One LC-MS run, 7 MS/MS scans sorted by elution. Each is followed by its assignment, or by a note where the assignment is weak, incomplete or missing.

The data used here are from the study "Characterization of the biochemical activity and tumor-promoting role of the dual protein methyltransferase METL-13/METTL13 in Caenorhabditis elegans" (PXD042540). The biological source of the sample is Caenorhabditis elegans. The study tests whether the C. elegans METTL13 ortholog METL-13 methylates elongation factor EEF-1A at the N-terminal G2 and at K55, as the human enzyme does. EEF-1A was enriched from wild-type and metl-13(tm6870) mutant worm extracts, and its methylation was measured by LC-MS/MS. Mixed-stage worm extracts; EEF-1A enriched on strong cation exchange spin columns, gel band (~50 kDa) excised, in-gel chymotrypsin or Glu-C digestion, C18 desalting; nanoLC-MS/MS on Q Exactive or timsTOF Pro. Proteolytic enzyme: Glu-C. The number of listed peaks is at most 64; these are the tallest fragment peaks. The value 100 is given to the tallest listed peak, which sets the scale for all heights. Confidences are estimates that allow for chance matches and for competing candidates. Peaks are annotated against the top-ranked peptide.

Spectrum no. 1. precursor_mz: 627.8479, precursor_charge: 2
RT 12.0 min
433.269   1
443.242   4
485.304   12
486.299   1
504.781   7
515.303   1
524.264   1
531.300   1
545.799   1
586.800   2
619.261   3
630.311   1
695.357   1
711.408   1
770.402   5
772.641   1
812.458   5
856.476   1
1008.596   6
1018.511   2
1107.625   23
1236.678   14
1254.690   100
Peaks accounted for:
443.242,y4
770.402,y7 +PET
485.304,b4
711.408,b6 +PE
812.458,b7 +T
504.781,b9^2+ +PV
1107.625,b10 +V
545.799,b10-NH3^2+
1254.690,parent
524.264,int. PETPV
Assignment: KKEVPETPVVE (confidence 99%)
Elemental formula: C56H95N13O19; Intensity explained: 82%; Bond coverage: 5 of 10; Residues the ladder does not order: K1-V4, P5-E6, P8-V9

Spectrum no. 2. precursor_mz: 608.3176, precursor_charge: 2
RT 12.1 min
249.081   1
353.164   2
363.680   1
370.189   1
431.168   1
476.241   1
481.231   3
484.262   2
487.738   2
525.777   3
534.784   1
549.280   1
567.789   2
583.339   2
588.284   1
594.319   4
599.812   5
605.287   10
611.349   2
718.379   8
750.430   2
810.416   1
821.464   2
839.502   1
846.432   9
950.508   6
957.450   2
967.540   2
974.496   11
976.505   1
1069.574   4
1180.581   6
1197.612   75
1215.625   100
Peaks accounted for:
605.287,y5
718.379,y6 +I
846.432,y7 +Q
974.496,y8 +Q
611.349,b5
967.540,b8 +RAE
484.262,b8^2+
534.784,b9^2+ +T
957.450,y8-NH3
1069.574,y9-H2O
481.231,b4-NH3
594.319,b5-NH3
750.430,b6-NH3
821.464,b7-NH3
950.508,b8-NH3
599.812,parent-NH3^2+
1215.625,parent
Assignment: QLQQIRAETE (confidence 99%)
Elemental formula: C50H86N16O19; Intensity explained: 63%; Bond coverage: 6 of 9; Residues the ladder does not order: Q1-L2, R6-E8

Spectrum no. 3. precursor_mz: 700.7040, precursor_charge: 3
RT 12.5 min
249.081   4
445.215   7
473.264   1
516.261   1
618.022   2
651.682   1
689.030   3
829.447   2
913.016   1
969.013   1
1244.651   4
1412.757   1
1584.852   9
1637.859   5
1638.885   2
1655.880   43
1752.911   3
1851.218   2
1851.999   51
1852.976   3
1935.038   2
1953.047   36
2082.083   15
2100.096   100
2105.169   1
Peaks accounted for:
516.261,y5
473.264,b4
1244.651,b11
1412.757,b13 +PA
1584.852,b15 +AT
1655.880,b16 +A
1752.911,b17 +P
1851.999,b18 +V
1953.047,b19 +T
1637.859,b16-H2O
1935.038,b19-H2O
2100.096,parent
Assignment: SKKEPWKTSTAPAATAPVTE (confidence 90%)
Elemental formula: C93H150N24O31; Intensity explained: 85%; Bond coverage: 8 of 19; Residues the ladder does not order: S1-E4, P5-A11, P12-A13, A14-T15

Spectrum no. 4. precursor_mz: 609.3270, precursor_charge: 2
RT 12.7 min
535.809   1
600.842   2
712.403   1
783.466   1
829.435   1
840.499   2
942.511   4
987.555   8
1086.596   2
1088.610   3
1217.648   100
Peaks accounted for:
987.555,y9
1086.596,y10 +V
829.435,b8
942.511,b9 +I
535.809,b10^2+ +K
Assignment: MVGGLDKQIKE (confidence 90%)
Elemental formula: C52H92N14O17S; Intensity explained: 13%; Bond coverage: 5 of 10; Residues the ladder does not order: G3-Q8

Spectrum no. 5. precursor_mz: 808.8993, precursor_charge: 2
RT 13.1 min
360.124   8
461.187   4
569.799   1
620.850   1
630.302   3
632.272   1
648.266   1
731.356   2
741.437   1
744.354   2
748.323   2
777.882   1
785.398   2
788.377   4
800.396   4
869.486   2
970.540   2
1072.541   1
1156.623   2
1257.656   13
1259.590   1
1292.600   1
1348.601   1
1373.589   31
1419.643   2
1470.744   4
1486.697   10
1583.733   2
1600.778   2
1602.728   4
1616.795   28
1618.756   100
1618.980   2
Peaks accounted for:
461.187,y4
748.323,y6 +TW
741.437,b7
869.486,b9 +GA
970.540,b10 +T
1156.623,b11 +W
1257.656,b12 +T
569.799,b11-H2O^2+
800.396,parent-NH3^2+
1616.795,parent
Assignment: VVAQKQSGATWTPDE (confidence 90%)
Elemental formula: C70H109N19O25; Intensity explained: 24%; Bond coverage: 5 of 14; Residues the ladder does not order: V1-S7, G8-A9, P13-E15

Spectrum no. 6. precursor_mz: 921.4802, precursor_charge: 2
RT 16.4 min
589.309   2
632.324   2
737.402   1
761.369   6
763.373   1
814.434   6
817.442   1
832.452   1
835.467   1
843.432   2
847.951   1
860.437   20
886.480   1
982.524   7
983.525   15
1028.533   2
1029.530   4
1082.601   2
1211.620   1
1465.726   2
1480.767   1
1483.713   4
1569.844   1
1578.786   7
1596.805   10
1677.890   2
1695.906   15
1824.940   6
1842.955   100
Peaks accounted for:
814.434,y8
982.524,y10 +PA
632.324,b6
761.369,b7 +E
860.437,b8 +V
1028.533,b10 +PA
847.951,b17^2+
1480.767,y15-NH3
1465.726,b15-NH3
1578.786,b16-NH3
1677.890,b17-NH3
Assignment: TDKTSVEVPAPQAGTIVE (confidence 90%)
Elemental formula: C79H132N20O30; Intensity explained: 25%; Bond coverage: 5 of 17; Residues the ladder does not order: T1-V6, P9-A10, P11-V17

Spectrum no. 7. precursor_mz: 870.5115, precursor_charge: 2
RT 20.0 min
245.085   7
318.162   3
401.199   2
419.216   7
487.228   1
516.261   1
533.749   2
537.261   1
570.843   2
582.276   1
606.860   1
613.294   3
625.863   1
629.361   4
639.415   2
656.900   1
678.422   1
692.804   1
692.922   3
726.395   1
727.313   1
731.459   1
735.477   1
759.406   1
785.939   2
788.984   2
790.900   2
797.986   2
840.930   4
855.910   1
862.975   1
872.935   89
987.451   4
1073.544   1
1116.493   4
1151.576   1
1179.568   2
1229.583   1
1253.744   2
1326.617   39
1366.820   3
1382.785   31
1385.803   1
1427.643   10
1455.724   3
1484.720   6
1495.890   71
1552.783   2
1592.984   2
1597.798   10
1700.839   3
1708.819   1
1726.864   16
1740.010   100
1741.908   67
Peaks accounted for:
570.843,b11^2+
1495.890,b14 +LEI
1592.984,b15 +P
1740.010,parent
Assignment: LKSKVDSVVAILEIPE (confidence 60%)